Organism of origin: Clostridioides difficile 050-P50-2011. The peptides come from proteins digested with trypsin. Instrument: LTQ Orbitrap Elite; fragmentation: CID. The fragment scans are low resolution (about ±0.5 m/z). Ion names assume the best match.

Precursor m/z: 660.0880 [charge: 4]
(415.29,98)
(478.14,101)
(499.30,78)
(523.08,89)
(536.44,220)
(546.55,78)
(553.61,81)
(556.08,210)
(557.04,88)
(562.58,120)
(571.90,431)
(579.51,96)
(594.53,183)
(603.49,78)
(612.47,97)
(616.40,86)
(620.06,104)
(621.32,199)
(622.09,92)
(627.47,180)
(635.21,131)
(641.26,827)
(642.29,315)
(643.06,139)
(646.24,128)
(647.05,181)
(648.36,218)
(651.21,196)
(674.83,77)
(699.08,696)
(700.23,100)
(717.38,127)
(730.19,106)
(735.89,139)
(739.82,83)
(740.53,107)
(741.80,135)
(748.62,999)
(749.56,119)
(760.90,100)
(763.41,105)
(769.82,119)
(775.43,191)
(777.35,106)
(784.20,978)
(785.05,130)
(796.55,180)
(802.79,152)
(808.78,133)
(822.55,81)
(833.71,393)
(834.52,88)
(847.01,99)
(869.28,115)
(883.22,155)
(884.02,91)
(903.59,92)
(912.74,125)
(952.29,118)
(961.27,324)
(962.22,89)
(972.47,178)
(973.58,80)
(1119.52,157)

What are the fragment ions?
  415.29 b4
  499.30 y14+++
  571.90 b13++
  616.40 b7
  621.32 b14++
  641.26 y19+++
  674.83 y20+++
  699.08 y13++
  717.38 b8
  748.62 y14++
  777.35 y7
  784.20 y15++
  833.71 y16++
  869.28 y17++
  912.74 y18++
  961.27 y19++
  972.47 b11
  973.58 b11 isotope

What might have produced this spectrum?
VDVTGGSTPSAVAVSGFVTKDDTDLAK (high)

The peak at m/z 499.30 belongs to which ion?
That's y14+++ at m/z 499.30, in other words the last 14 residues (VSGFVTKDDTDLAK), charge 3+.

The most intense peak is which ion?
At m/z 748.62 the ion is y14++, which denotes the last 14 residues (VSGFVTKDDTDLAK), charge 2+.

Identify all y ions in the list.
y7, y13, y14, y15, y16, y17, y18, y19 and y20.